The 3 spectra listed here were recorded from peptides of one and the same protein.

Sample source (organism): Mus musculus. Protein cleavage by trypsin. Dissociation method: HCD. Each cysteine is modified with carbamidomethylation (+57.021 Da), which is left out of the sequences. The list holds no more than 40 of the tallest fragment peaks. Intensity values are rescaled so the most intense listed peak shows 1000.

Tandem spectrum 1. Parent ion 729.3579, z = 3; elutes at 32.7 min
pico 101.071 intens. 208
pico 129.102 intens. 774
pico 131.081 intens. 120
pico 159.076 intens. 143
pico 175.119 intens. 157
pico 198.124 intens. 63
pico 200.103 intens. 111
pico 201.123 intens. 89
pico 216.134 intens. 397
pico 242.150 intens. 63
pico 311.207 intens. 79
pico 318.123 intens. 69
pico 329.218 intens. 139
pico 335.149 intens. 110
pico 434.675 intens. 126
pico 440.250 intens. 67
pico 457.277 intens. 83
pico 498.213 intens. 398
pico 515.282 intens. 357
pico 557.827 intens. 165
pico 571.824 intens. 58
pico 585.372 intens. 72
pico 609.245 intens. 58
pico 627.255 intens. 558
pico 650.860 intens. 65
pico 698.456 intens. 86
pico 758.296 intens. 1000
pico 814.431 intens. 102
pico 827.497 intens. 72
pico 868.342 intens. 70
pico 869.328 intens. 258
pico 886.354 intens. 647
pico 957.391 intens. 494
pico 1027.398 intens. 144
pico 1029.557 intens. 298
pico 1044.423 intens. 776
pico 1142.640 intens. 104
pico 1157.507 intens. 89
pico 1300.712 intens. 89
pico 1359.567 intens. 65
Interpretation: SKIQKLESDISAQMEYCR (high, 99%)
Fragment assignments: 101.071 Imm-Q; 131.081 internal-SA-CO; 159.076 internal-SA; 175.119 y1; 198.124 b2-H2O; 200.103 internal-AQ; 201.123 internal-IS; 216.134 b2; 242.150 internal-IQ; 311.207 b3-H2O; 318.123 y2-NH3; 329.218 b3; 335.149 y2; 434.675 y6-H2O 2+; 440.250 b4-NH3; 457.277 b4; 498.213 y3; 515.282 b9 2+; 571.824 b10 2+; 585.372 b5; 609.245 y4-H2O; 627.255 y4; 650.860 b12 2+; 698.456 b6; 758.296 y5; 827.497 b7; 868.342 y6-H2O; 869.328 y6-NH3; 886.354 y6; 957.391 y7; 1027.398 y8-NH3; 1029.557 b9; 1044.423 y8; 1142.640 b10; 1157.507 y9; 1300.712 b12; 1359.567 y11

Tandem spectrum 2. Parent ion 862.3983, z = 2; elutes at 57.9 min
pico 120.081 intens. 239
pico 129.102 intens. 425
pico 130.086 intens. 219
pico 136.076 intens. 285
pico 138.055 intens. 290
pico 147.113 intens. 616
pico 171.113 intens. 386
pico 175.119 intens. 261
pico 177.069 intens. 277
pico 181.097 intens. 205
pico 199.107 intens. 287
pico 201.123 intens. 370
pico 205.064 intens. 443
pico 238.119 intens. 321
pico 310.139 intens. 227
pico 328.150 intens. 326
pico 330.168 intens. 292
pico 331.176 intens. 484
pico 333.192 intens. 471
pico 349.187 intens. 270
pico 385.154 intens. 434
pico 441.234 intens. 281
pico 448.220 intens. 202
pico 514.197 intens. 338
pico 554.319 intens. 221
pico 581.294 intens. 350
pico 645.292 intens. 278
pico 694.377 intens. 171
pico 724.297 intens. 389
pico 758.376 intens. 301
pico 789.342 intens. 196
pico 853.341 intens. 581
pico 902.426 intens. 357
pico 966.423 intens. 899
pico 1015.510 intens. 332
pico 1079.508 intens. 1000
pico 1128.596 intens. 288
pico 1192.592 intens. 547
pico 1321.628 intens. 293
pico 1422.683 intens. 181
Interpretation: M(ox)GPTELLIEM(ox)EDWK (high, 99%)
Fragment assignments: 129.102 y1-H2O; 130.086 y1-NH3; 147.113 y1; 171.113 internal-PT-CO; 177.069 a2; 181.097 internal-PT-H2O; 199.107 internal-PT; 205.064 b2; 238.119 b3-CH4SO; 310.139 internal-PTE-H2O; 328.150 internal-PTE; 333.192 y2; 385.154 b4-H2O; 441.234 internal-PTEL; 448.220 y3; 514.197 b5-H2O; 554.319 internal-PTELL; 581.294 b6-CH4SO; 645.292 b6; 694.377 b7-CH4SO; 724.297 y5; 758.376 b7; 789.342 y6-CH4SO; 853.341 y6; 902.426 y7-CH4SO; 966.423 y7; 1015.510 y8-CH4SO; 1079.508 y8; 1128.596 y9-CH4SO; 1192.592 y9; 1321.628 y10; 1422.683 y11

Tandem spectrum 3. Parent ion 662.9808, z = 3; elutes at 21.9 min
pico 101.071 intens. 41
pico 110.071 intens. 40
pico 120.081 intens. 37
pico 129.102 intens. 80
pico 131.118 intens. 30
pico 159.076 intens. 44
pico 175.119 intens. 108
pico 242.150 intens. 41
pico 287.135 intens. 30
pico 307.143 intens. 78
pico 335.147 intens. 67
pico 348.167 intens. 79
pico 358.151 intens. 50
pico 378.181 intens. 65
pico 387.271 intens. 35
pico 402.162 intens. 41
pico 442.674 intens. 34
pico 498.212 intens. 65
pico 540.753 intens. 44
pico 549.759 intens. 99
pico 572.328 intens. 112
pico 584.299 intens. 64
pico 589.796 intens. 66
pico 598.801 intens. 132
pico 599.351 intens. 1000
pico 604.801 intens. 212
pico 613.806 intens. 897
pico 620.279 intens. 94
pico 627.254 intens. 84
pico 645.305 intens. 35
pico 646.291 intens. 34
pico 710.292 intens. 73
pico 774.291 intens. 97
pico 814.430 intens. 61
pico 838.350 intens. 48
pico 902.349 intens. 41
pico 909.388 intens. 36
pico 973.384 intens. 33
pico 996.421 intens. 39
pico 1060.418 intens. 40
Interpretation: IQKLESDISAQM(ox)EYCR (high, 99%)
Fragment assignments: 101.071 Imm-Q; 175.119 y1; 242.150 b2; 335.147 y2; 442.674 y6-H2O 2+; 498.212 y3; 627.254 y4; 710.292 y5-CH4SO; 774.291 y5; 814.430 b7; 838.350 y6-CH4SO; 902.349 y6; 909.388 y7-CH4SO; 973.384 y7; 996.421 y8-CH4SO; 1060.418 y8

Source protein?
Fibrinogen beta chain (Fgb, Q8K0E8).

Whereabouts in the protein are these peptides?
SKIQKLESDISAQMEYCR (197-214), IQKLESDISAQMEYCR (199-214), MGPTELLIEMEDWK (325-338).

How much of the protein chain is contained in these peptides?
32 of 481 residues, which is 7%.